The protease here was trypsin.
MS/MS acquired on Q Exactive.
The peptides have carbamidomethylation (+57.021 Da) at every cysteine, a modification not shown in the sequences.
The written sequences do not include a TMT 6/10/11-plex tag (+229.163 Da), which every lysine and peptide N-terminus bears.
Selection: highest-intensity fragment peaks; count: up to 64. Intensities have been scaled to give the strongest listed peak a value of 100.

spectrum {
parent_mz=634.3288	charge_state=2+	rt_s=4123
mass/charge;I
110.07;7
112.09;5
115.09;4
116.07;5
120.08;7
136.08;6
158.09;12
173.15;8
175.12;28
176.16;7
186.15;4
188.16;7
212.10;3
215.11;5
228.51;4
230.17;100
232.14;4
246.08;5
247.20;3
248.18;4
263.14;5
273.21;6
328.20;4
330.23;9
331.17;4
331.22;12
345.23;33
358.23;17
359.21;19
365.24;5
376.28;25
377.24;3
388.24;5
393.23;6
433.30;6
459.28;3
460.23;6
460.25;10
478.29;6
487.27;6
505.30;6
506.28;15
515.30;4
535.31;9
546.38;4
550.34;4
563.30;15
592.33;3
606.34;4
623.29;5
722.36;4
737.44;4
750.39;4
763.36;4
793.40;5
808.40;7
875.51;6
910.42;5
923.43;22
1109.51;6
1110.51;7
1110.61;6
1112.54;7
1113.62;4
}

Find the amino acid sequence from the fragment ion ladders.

The 2+ precursor at m/z 634.3288 corresponds to a neutral mass of 1266.643 Da.

The y ladder begins at 19.018 (water plus a proton) and is read from the C-terminus:
y1 175.12: +156.10 = R
y2 232.14: +57.02 = G
y3 345.23: +113.09 = L/I
y4 460.25: +115.02 = D
y(n) 763.36: +303.11 = an unresolved gap
y(n) 910.42: +147.06 = F
MH+ exceeds the last y ion by 357.23, corresponding to Q with the terminal +229.16

The b series is read from the N-terminus and starts from a proton (1.007):
b1 358.23: +357.22 = Q with the terminal +229.16
b2 505.30: +147.07 = F
b3 592.33: +87.03 = S
b5 808.40: +216.07 = maybe D + T, or E + S; order not shown
b6 923.43: +115.03 = D
MH+ less water exceeds the last b ion by 326.21, corresponding to an unresolved gap

Reading, N- to C-terminus: QFS{216.07}DLGR (unresolved stretches are given as masses). L is written for L/I.

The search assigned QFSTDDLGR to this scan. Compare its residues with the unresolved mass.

216.07: TD, 216.075 by calculation
Total: 1266.641 Da calculated, 1266.643 Da from the precursor.

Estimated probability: 99%
Fragment annotation: Imm-R-17 = 112.09, Imm-F = 120.08, y1-17 = 158.09, y1 = 175.12, y2-17 = 215.11, whole tag = 230.17, y2 = 232.14, y3-17 = 328.20, a1 = 330.23, y3 = 345.23, b1 = 358.23, y4 = 460.25, b2 = 505.30, b3 = 592.33, y7 = 763.36, b5 = 808.40, y8 = 910.42, b6 = 923.43